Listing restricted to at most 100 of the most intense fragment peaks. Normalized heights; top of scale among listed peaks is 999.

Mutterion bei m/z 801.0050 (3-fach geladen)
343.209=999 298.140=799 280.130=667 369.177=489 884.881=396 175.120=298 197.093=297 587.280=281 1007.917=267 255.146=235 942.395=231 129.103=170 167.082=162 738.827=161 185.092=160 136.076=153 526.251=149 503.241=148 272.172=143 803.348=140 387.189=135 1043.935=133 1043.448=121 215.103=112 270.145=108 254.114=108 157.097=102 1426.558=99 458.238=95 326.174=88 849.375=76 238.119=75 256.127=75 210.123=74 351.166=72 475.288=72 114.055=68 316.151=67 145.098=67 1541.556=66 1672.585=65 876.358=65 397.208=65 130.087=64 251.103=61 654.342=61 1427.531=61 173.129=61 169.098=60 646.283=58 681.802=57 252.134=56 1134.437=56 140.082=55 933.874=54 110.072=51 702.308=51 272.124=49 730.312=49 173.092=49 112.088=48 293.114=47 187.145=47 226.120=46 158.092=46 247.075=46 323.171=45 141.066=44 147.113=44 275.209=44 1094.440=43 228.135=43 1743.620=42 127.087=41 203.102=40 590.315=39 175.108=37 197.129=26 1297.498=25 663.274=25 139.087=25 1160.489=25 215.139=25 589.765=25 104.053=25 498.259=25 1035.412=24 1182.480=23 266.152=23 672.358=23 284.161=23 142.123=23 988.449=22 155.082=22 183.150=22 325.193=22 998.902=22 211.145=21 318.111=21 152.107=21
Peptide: (+42.01)-ATTAMDYENANGDRFDEDAPR - confident
Elemental formula: C98H145N29O40S | Precursor error: +0.3 ppm | Intensity explained: 62% | Backbone bonds with an ion: 18 of 20 | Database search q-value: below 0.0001 | Source protein: RRM domain-containing protein (NCU04164, V5IPH9) | Position in protein: 2-22 | Precursor neutral mass: 2399.993 Da
Ions assigned: 175.120 = y1+; 272.172 = y2+; 343.209 = y3+; 458.238 = y4+; 587.280 = y5+; 702.308 = y6+; 849.375 = y7+; 503.241 = y8++; 646.283 = y11++; 681.802 = y12++; 738.827 = y13++; 803.348 = y14++; 884.881 = y15++; 942.395 = y16++; 1007.917 = y17++; 114.055 = b1+; 215.103 = b2+; 316.151 = b3+; 387.189 = b4+; 158.092 = y1-NH3+; 255.146 = y2-NH3+; 988.449 = y8-NH3+; 1160.489 = y10-NH3+; 730.312 = y13-NH3++; 933.874 = y16-NH3++; 998.902 = y17-H2O++; 197.093 = b2-H2O+; 298.140 = b3-H2O+; 369.177 = b4-H2O+; 145.098 = internal TA-CO; 155.082 = internal TA-H2O; 169.098 = internal AP; 173.092 = internal TA; 175.108 = internal TT-CO; 185.092 = internal TT-H2O; 203.102 = internal TT; 247.075 = internal MD; 293.114 = internal YE; 318.111 = internal AMD; 104.053 = immonium M; 112.088 = immonium R-NH3; 136.076 = immonium Y

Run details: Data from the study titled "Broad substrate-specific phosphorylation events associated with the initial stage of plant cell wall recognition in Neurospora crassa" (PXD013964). Sampled organism(s): Neurospora crassa. The sample: strain: FGSC 2489; genotype: wild type; medium: Vogel's salts, pre-grown on 2% sucrose; treatment: D-galacturonic acid + L-rhamnose; dose: 1 mM each; time: 2 minute. Cleavage enzyme: trypsin. Recorded on Q Exactive.